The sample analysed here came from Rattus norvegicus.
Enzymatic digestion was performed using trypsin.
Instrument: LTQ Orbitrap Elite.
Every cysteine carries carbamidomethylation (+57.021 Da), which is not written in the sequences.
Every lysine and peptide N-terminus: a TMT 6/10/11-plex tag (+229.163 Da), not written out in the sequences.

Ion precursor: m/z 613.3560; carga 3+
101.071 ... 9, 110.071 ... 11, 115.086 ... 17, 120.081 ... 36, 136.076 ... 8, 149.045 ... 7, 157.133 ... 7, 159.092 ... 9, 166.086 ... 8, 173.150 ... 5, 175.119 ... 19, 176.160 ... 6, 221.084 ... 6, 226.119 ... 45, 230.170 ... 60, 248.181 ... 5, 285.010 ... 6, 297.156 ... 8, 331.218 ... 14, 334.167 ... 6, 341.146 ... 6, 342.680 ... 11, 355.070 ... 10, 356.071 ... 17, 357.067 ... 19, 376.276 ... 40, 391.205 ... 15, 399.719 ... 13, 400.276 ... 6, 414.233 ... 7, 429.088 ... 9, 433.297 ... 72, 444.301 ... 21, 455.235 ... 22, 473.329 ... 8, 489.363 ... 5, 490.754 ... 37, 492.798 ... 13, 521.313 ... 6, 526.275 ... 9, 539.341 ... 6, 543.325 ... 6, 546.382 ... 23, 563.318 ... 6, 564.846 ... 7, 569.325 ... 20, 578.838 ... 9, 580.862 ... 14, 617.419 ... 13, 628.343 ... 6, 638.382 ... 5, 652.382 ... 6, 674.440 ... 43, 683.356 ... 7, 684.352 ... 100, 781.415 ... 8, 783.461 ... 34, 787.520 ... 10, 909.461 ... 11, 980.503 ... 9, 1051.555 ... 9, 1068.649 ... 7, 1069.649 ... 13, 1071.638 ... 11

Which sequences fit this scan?
GPGQDPQAALGALGK
Match probability: 0.99

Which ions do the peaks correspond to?
684.35 (b5); 433.30 (y2); 230.17 (whole tag); 674.44 (y5); 376.28 (y1); 546.38 (y3); 569.33 (b4); 617.42 (y4); 909.46 (b7); 787.52 (y6); 980.50 (b8); 101.07 (imm(Q)); 297.16 (int. PQA); 341.15 (int. QDP)

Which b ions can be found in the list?
b4, b5, b7 and b8.

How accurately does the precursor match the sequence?
The expected m/z is 613.3561, making the error -0.1 ppm.